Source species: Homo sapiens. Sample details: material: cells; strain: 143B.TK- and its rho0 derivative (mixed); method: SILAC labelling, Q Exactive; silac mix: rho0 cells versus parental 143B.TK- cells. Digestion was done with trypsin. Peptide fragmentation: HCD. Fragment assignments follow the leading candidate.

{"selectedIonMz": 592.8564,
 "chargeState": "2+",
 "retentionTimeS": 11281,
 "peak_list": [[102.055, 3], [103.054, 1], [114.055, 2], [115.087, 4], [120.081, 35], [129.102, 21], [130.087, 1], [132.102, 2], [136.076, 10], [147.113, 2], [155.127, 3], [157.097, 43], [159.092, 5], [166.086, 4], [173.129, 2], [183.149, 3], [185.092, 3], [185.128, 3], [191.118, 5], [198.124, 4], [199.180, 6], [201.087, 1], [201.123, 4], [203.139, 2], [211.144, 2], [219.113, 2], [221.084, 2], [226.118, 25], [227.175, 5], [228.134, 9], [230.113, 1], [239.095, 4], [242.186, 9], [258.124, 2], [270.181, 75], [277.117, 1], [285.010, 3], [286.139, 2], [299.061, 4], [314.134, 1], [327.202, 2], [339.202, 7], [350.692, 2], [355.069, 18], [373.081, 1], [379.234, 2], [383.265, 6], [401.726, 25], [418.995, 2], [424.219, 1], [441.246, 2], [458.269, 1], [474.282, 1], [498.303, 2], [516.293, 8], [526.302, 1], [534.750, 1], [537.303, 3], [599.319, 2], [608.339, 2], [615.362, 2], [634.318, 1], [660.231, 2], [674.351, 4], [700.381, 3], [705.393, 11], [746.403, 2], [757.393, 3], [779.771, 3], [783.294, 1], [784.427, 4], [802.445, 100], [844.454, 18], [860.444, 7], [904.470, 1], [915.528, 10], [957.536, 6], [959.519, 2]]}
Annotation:
147.11 y1
424.22 y4
537.30 y5
608.34 y6
705.39 y7
802.45 y8
401.73 y8^2
915.53 y9
458.27 y9^2
157.10 b1
270.18 b2
383.27 b3
130.09 y1-17
129.10 a1
242.19 a2
183.15 IP-28 internal
185.13 AL internal
199.18 II-28 internal
211.14 IP internal
227.18 II internal
339.20 PALG internal
379.23 IPPA internal
599.32 PPALGY internal
136.08 imm Y
First choice: [Carbamyl]-LIIPPALGYGK, very strong, 99%
Explained intensity: 60% | Bond coverage: 8 of 10 | Neutral mass: 1183.698 Da | Order taken from the database: G8-G10